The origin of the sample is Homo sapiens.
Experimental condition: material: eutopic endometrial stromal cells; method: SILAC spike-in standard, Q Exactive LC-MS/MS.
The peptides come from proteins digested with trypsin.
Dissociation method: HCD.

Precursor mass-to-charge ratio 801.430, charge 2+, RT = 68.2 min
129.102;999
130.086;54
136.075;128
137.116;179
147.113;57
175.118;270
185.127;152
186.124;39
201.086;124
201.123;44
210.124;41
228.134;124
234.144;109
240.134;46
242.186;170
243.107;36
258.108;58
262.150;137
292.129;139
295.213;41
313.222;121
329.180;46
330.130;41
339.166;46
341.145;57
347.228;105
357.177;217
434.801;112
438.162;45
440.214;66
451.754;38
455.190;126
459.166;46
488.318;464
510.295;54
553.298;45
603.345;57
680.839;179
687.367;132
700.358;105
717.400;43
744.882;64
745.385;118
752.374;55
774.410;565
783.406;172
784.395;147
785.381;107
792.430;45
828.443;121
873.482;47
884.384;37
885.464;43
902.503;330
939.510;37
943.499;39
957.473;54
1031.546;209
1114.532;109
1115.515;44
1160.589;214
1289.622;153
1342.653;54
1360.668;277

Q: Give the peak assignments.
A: 175.118 y1, 186.124 int(KG), 201.086 int(AE), 201.123 int(LS), 242.186 b2, 262.150 y2, 295.213 b3-H2O, 313.222 b3, 329.180 int(KAE), 330.130 int(AEE), 451.754 y8(2+), 488.318 y4, 553.298 b5-H2O, 603.345 y5, 680.839 y12(2+), 744.882 y13(2+), 774.410 y7, 828.443 b7, 885.464 b8, 902.503 y8, 1031.546 y9, 1114.532 b10, 1160.589 y10, 1289.622 y11, 1342.653 y12-H2O, 1360.668 y12

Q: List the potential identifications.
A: LKAEEEKGNDLLSR (0.99)

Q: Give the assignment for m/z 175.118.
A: The signal at m/z 175.118 is annotated y1: the last residue (R), charge 1+.

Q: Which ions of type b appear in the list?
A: b2, b3, b7, b8 and b10.

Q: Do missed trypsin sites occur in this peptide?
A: 2, on the C-terminal side of K2 and K7.